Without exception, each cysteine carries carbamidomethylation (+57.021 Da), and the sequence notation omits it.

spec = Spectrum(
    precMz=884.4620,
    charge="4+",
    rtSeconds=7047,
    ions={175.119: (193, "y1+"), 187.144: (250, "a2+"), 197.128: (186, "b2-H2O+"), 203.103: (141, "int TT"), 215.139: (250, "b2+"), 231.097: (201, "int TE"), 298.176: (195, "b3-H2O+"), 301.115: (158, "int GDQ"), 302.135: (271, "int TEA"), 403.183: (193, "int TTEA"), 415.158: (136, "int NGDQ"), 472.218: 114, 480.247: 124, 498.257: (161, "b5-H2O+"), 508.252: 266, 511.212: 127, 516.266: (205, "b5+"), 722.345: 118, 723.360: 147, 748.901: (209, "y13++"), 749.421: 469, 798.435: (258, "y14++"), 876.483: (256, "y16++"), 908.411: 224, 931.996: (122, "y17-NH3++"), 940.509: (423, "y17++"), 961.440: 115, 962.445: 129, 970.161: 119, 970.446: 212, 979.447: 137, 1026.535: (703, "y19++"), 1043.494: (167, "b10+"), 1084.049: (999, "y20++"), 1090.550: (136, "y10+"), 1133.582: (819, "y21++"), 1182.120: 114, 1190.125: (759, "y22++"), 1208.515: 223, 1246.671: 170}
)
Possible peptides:
#1 ITTEALNGDQILVDGDQGVVHLRPEDSVVAAFR: 90%
Mods: none | Theoretical neutral mass: 3533.8114 Da | Intensity explained: 72% | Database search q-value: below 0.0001 | Protein: phosphoenolpyruvate--protein phosphotransferase (SPO3034, Q5LP18) | Position in protein: 383-415 | Protein's organism: Ruegeria pomeroyi | Observed mass: 3533.819 Da | Order taken from the database: I1-T2, T3-A5, L6-Q10, G15-D16, G18-V19, H21-R23, P24-F32
Probably mixed in: MGTEGAYPPYNFINDAGEVDGFER/3 at m/z 883.72, with y4+ = 508.252, y6+ = 722.345, y8+ = 908.411, y9+ = 979.447, y11+ = 1208.515

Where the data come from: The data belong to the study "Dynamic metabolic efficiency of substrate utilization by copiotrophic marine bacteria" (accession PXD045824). The study's record names Alteromonas macleodii and Ruegeria pomeroyi DSS-3. Recorded for this sample: strain: DSS-3; material: cells; medium: acetate. The digestion used trypsin. Data acquired on Orbitrap Fusion.